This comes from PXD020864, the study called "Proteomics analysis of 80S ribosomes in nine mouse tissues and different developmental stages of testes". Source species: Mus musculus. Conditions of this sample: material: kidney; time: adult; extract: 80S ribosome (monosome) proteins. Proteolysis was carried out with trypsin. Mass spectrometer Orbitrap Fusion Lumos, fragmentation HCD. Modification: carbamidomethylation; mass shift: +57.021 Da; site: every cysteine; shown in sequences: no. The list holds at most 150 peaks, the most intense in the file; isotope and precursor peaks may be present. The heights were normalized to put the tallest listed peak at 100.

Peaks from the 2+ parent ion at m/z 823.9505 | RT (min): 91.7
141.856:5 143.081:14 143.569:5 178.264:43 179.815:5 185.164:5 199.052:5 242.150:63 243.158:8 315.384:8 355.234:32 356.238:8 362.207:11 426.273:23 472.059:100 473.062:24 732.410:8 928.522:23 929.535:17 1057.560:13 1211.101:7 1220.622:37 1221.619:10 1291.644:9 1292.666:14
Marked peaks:
y11	1292.666
b1	143.081
b2	242.150
b3	355.234
b3+i	356.238
Hits:
- (carb)-VVLLEDLAFQMGLR (40%)
- something else (60%)
Neutral mass: 1645.886 Da